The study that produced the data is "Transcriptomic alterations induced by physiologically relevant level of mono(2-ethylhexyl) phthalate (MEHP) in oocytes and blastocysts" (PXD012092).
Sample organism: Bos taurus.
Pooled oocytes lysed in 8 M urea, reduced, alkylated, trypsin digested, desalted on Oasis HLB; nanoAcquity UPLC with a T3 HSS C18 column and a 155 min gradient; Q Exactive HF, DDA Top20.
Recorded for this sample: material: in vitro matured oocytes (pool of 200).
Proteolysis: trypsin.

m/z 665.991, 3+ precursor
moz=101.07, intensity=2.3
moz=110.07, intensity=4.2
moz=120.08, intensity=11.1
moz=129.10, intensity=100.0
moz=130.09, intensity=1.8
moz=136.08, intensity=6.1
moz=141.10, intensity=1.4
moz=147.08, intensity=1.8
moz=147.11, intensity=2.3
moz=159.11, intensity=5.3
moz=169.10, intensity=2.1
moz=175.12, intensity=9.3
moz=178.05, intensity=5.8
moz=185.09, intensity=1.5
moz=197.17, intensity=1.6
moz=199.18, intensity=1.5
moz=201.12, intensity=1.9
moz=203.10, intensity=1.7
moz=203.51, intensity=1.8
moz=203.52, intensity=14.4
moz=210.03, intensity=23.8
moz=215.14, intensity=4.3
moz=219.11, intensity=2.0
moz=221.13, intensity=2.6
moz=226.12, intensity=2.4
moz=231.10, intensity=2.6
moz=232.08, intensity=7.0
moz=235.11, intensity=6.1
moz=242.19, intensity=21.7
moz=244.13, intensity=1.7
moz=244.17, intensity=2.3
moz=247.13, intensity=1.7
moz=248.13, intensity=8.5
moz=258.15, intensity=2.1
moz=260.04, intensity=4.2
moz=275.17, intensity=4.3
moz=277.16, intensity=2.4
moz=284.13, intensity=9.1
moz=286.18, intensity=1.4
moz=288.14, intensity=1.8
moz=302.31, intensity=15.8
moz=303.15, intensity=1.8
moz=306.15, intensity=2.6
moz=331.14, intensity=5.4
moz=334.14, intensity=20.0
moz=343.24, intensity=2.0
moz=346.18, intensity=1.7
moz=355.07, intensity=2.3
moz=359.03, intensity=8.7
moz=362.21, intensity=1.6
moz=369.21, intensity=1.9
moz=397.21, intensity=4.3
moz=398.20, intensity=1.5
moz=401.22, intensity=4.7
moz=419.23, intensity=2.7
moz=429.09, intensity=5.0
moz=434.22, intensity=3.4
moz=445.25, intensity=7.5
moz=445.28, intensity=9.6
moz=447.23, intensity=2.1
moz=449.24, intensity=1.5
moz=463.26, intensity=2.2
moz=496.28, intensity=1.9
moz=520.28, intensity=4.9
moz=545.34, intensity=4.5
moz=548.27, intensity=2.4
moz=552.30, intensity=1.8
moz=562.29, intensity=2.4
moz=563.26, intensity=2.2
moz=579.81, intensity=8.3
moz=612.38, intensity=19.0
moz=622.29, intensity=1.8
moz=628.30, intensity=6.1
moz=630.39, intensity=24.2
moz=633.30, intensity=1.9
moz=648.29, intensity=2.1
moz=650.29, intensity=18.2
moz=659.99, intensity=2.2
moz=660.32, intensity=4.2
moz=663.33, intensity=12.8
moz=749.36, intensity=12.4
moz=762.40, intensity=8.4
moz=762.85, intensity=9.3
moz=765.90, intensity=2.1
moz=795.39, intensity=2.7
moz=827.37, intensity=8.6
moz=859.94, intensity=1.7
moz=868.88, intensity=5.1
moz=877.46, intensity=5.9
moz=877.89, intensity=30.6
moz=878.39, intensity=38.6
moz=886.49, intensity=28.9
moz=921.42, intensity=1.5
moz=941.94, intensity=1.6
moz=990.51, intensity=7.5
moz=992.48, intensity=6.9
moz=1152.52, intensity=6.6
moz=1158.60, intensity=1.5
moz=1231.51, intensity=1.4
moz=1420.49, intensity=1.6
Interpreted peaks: 175.12 [y1 +R]; 434.22 [y3 +MQ]; 563.26 [y4 +E]; 650.29 [y5 +S]; 749.36 [y6 +V]; 877.46 [y7 +K]; 992.48 [y8 +D]; 1152.52 [y9 +C(cam)]; 633.30 [y10^2 +L]; 762.85 [y13^2 +GSD]; 827.37 [y14^2 +E]; 877.89 [y15^2 +T]; 941.94 [y16^2 +K]; 628.30 [y16^3]; 242.19 [b2 +LK]; 343.24 [b3 +T]; 868.88 [y15-H2O^2]; 659.99 [p-H2O^3]; 101.07 [immonium Q]; 660.32 [p-H2O^3 iso1]; 878.39 [y15^2 iso1]
Proposed peptides:
1. LKTEGSDLC(cam)DKVSEMQR (confidence 99%)
Modifications: carbamidomethylation on C9
Explained intensity: 28%
Backbone bonds with an ion: 13 of 16
Neutral mass: 1994.951 Da
Stretches of unproven order: G5-D7, M15-Q16